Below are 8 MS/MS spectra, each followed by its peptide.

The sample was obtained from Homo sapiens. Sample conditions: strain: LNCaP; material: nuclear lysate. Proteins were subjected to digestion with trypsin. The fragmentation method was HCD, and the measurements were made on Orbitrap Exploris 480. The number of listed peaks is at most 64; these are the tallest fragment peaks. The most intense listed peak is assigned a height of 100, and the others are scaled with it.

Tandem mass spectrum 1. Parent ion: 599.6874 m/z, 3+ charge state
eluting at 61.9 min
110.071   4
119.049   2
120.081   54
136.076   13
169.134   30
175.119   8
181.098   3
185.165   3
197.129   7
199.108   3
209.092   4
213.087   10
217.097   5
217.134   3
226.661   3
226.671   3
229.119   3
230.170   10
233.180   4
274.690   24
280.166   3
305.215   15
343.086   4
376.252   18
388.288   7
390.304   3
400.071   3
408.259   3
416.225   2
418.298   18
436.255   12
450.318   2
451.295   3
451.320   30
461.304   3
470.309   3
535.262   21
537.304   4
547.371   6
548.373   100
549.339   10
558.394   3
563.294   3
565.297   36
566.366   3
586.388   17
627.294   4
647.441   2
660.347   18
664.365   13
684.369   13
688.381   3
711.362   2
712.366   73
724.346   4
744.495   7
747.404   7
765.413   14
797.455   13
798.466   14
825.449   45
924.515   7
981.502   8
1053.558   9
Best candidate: [TMTpro]-MEFLVEPVPK[TMTpro] (99%)
Modified residues: a TMTpro tag on the N-terminus and a TMTpro tag on K10; Chemical formula: C72[13C]14H139N13[15N]4O21S; Theoretical neutral mass: 1796.0403 Da; Protein: Cytosolic endo-beta-N-acetylglucosaminidase (ENGASE, Q8NFI3); Taxon: Homo sapiens
Assignments:
- 120.081: immonium F
- 169.134: PV-CO internal
- 197.129: PV internal
- 229.119: VE internal
- 274.690: y2^2
- 305.215: whole tag
- 408.259: a1
- 436.255: b1
- 451.320: y1
- 537.304: a2
- 548.373: y2
- 565.297: b2
- 647.441: y3
- 684.369: a3
- 712.366: b3
- 744.495: y4
- 797.455: a4
- 825.449: b4
- 924.515: b5
- 1053.558: b6

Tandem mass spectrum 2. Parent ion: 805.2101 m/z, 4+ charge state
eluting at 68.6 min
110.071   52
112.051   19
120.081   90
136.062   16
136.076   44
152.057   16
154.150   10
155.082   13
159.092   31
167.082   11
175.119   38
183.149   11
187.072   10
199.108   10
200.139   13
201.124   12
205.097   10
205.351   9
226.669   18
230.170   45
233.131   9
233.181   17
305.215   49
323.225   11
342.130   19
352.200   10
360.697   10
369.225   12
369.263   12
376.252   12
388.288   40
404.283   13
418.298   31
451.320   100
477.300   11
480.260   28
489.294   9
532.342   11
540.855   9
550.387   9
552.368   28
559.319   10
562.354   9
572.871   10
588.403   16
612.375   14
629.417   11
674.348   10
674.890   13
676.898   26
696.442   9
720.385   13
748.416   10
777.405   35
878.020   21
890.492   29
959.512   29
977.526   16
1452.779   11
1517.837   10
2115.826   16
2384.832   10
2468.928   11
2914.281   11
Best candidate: [TMTpro]-ATNEGLSLM[Oxidation]LIGPEDVINFK[TMTpro]K[TMTpro] (99%)
Modified residues: a TMTpro tag on the N-terminus, oxidation on M9, a TMTpro tag on K20 and a TMTpro tag on K21; Chemical formula: C126[13C]21H244N28[15N]6O42S; Theoretical neutral mass: 3216.8250 Da; Protein: ATP-dependent RNA helicase DDX24 (DDX24, Q9GZR7); Taxon: Homo sapiens
Assignments:
- 120.081: immonium F
- 305.215: whole tag
- 342.130: PED internal
- 376.252: b1
- 451.320: y1
- 477.300: b2
- 572.871: y4^2
- 629.417: y5^2
- 720.385: b4
- 777.405: b5
- 878.020: y10^2
- 890.492: b6
- 959.512: b7-H2O
- 977.526: b7

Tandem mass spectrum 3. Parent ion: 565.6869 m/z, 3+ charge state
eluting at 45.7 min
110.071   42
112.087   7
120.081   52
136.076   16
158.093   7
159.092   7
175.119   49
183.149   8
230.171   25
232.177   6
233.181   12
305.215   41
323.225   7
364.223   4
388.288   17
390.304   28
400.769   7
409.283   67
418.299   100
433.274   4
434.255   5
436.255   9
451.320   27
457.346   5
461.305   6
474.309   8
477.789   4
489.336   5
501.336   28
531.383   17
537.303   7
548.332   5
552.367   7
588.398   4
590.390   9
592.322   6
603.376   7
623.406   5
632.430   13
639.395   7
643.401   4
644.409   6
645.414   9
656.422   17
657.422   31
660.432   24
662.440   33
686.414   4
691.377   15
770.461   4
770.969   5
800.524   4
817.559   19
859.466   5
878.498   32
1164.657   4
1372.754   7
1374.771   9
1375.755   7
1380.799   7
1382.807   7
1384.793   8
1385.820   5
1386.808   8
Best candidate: [TMTpro]-LLTMDPIK[TMTpro]R (99%)
Modified residues: a TMTpro tag on the N-terminus and a TMTpro tag on K8; Chemical formula: C64[13C]14H137N15[15N]4O19S; Theoretical neutral mass: 1694.0410 Da; Protein: Cyclin-dependent kinase 8 (CDK8, P49336); Taxon: Homo sapiens
Assignments:
- 112.087: immonium R-NH3
- 158.093: y1-NH3
- 175.119: y1
- 305.215: whole tag
- 390.304: a1
- 400.769: y4-NH3^2
- 409.283: y4^2
- 418.299: b1
- 531.383: b2
- 590.390: y2-NH3
- 632.430: b3
- 817.559: y4
- 878.498: b5

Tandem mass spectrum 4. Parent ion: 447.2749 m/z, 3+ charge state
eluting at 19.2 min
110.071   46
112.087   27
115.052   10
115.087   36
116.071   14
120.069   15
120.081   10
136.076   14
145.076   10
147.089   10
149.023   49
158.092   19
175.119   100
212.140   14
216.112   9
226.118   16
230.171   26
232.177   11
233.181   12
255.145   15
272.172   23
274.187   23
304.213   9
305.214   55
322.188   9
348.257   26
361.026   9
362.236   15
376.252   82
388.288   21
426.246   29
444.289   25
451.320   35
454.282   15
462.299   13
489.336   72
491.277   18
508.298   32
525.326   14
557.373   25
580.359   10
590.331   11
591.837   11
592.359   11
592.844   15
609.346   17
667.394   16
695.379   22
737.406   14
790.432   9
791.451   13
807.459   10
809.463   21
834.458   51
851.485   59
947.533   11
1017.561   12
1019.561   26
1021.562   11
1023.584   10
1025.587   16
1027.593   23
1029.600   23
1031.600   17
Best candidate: [TMTpro]-ALPQTPRPR (99%)
Modified residues: a TMTpro tag on the N-terminus; Chemical formula: C53[13C]7H103N17[15N]2O15; Theoretical neutral mass: 1338.8057 Da; Protein: Serine/arginine repetitive matrix protein 2 (SRRM2, Q9UQ35); Taxon: Homo sapiens
Assignments:
- 112.087: immonium R-NH3
- 158.092: y1-NH3
- 175.119: y1
- 255.145: y2-NH3
- 272.172: y2
- 305.214: whole tag
- 348.257: a1
- 376.252: b1
- 426.246: y7^2
- 489.336: b2
- 508.298: y4-NH3
- 525.326: y4
- 609.346: y5-NH3
- 737.406: y6-NH3
- 834.458: y7-NH3
- 851.485: y7

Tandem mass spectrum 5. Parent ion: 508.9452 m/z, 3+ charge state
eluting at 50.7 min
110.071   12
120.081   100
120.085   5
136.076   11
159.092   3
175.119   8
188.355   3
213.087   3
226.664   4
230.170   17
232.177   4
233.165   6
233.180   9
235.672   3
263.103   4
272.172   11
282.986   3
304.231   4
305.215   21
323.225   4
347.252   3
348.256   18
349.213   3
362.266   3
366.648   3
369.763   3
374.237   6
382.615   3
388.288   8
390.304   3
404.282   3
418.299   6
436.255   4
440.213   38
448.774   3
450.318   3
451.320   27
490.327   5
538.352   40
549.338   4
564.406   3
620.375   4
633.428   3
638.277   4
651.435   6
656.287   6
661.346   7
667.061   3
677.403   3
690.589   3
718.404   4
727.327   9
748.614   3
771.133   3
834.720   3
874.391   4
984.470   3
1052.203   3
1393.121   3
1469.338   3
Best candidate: [Acetyl]-QEQEIGFISK[TMTpro] (99%)
Modified residues: acetylation on the N-terminus and a TMTpro tag on K10; Chemical formula: C62[13C]7H110N14[15N]2O22; Theoretical neutral mass: 1523.8156 Da; Protein: E3 ubiquitin-protein ligase RNF19A (RNF19A, Q9NV58); Taxon: Homo sapiens
Assignments:
- 120.081: immonium F
- 305.215: whole tag
- 451.320: y1
- 538.352: y2
- 633.428: y3-H2O
- 651.435: y3
- 727.327: b6
- 874.391: b7

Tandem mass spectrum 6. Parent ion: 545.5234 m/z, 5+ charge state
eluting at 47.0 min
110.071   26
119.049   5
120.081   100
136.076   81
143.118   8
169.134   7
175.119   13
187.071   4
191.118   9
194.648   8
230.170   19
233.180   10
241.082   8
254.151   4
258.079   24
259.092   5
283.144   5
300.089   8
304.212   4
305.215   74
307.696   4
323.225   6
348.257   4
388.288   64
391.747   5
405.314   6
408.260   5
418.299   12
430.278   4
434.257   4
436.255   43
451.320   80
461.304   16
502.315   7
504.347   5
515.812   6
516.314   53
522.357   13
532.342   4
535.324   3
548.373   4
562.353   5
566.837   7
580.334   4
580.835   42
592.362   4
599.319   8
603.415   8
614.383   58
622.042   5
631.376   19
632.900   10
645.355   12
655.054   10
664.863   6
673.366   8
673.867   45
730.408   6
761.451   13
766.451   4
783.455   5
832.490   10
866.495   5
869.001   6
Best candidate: [TMTpro]-MYK[TMTpro]EEGLK[TMTpro]AFYK[TMTpro] (99%)
Modified residues: a TMTpro tag on the N-terminus, a TMTpro tag on K3, a TMTpro tag on K8 and a TMTpro tag on K12; Chemical formula: C103[13C]28H207N19[15N]8O31S; Theoretical neutral mass: 2722.5874 Da; Protein: Solute carrier family 25 member 3 (SLC25A3, Q00325); Taxon: Homo sapiens
Assignments:
- 120.081: immonium F
- 136.076: immonium Y
- 187.071: EG internal
- 241.082: EE-H2O internal
- 259.092: EE internal
- 305.215: whole tag
- 307.696: y2^2
- 408.260: a1
- 436.255: b1
- 451.320: y1
- 504.347: K[TMTpro]A internal
- 516.314: b3^2
- 562.353: K[TMTpro]E internal
- 580.835: b4^2
- 599.319: b2
- 603.415: GLK[TMTpro] internal
- 614.383: y2
- 631.376: b8^3
- 632.900: y5^2
- 645.355: b5^2
- 655.054: b9^3
- 664.863: b6-H2O^2
- 673.867: b6^2
- 730.408: b7^2
- 761.451: y3
- 832.490: y4

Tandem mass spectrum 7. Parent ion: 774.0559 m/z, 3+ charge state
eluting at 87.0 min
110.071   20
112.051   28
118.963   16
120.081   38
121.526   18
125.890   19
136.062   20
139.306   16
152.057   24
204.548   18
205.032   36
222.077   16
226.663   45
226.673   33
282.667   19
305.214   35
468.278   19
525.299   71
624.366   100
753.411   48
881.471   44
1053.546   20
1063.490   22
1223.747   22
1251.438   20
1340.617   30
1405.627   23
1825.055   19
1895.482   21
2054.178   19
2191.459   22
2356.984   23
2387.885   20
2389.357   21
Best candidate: [TMTpro]-YGVEQVGDMIDRLFDTSA (90%)
Modified residues: a TMTpro tag on the N-terminus; Chemical formula: C95[13C]7H159N23[15N]2O34S; Theoretical neutral mass: 2319.1378 Da; Protein: Exocyst complex component 7 (EXOC7, Q9UPT5); Taxon: Homo sapiens
Assignments:
- 120.081: immonium F
- 305.214: whole tag
- 468.278: b1
- 525.299: b2
- 624.366: b3
- 753.411: b4
- 881.471: b5
- 1340.617: y12

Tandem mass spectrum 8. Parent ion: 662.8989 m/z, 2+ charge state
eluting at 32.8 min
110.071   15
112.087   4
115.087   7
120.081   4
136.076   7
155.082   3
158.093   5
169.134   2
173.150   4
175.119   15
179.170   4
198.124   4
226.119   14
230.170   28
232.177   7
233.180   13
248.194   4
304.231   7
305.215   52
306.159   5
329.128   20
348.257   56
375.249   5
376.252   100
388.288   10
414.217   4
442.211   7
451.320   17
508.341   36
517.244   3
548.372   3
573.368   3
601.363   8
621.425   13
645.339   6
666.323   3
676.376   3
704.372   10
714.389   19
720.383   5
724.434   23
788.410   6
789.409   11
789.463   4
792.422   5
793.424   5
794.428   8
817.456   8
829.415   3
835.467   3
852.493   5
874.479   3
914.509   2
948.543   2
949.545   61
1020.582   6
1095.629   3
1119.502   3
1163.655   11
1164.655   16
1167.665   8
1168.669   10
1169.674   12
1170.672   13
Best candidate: [TMTpro]-APQCLGK[TMTpro] (99%)
Modified residues: a TMTpro tag on the N-terminus and a TMTpro tag on K7; Chemical formula: C46[13C]14H103N11[15N]4O15S; Theoretical neutral mass: 1323.7830 Da; Protein: Heterogeneous nuclear ribonucleoprotein U (HNRNPU, Q00839); Taxon: Homo sapiens
Assignments:
- 198.124: PQ-CO internal
- 226.119: PQ internal
- 305.215: whole tag
- 329.128: PQC internal
- 348.257: a1
- 376.252: b1
- 442.211: PQCL internal
- 451.320: y1
- 508.341: y2
- 573.368: a3
- 601.363: b3
- 621.425: y3
- 676.376: a4
- 704.372: b4
- 724.434: y4
- 789.463: a5
- 817.456: b5
- 835.467: y5-NH3
- 852.493: y5
- 874.479: b6
- 949.545: y6